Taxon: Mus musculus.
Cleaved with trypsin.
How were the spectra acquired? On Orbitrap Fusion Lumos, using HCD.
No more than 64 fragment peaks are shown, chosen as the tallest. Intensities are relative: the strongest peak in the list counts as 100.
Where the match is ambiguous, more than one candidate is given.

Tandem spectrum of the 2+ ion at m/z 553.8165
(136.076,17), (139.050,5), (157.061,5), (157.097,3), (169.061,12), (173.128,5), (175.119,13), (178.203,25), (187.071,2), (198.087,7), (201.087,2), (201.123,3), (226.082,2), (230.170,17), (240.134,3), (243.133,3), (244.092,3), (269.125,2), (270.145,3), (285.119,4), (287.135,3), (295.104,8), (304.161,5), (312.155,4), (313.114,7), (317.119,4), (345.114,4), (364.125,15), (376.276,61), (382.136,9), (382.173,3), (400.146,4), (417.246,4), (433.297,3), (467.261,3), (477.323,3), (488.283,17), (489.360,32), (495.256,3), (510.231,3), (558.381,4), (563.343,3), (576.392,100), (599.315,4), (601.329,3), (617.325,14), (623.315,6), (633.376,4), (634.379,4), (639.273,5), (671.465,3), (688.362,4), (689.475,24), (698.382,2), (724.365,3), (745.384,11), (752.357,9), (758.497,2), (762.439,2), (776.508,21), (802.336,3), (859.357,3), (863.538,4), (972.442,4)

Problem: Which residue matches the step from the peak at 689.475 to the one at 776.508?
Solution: For a gap of 87.033, the match is serine (S), with residue mass 87.032.

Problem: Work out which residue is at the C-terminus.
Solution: K, that is, lysine.

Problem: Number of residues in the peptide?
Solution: The peptide has 9 residues.

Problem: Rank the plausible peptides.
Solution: EGGSSLSIK[+229.1629]
Confidence: 0.99

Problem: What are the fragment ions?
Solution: 169.06 [b2-H2O], 173.13 [internal-SL-CO], 187.07 [b2], 201.12 [internal-SL], 226.08 [b3-H2O], 230.17 [whole tag], 244.09 [b3], 313.11 [b4-H2O], 376.28 [y1], 400.15 [b5-H2O], 489.36 [y2], 558.38 [y3-H2O], 576.39 [y3], 671.47 [y4-H2O], 689.48 [y4], 758.50 [y5-H2O], 776.51 [y5], 863.54 [y6]

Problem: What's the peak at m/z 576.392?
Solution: Assignment for m/z 576.392: y3, i.e. the last 3 residues (SIK), charge 1+.

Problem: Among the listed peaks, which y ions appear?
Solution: y1, y2, y3, y4, y5 and y6.

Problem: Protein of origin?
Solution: Insulin receptor (Insr, P15208), residues 1334 to 1342.

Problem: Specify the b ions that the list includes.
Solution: b2 and b3.